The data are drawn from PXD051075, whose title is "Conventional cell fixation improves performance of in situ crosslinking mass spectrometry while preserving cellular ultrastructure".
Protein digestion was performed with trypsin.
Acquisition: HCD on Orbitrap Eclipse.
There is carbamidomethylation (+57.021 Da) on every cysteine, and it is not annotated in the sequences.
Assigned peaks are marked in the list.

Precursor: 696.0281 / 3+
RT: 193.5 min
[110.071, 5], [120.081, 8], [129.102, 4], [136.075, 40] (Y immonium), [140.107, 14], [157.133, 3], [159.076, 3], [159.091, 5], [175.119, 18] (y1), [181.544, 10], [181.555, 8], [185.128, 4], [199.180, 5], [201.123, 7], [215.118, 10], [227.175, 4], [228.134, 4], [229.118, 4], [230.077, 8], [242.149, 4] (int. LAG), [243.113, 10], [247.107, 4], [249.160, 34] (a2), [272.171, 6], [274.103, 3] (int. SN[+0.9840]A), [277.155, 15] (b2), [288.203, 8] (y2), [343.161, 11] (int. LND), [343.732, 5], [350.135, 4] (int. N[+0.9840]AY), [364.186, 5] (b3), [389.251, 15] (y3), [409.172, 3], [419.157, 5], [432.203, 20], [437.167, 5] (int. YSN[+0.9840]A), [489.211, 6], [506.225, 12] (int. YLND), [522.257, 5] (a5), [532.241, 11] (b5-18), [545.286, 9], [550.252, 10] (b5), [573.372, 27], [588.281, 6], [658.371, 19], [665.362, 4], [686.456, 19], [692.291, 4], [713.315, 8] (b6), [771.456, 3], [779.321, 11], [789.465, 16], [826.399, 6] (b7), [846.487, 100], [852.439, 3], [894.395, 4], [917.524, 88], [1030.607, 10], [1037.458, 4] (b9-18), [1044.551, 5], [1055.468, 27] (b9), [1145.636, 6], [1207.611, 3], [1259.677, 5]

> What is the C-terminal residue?
Arginine, R.

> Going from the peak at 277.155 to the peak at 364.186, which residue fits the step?
Between the peaks lies a gap of 87.031, matching serine (S), for which the residue mass is 87.032.

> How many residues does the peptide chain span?
The peptide is 18 residues long.

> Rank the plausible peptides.
* LYSN[+0.9840]AYLNDLAGCIKTLR | 95%

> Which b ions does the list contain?
b2, b3, b5, b6, b7 and b9.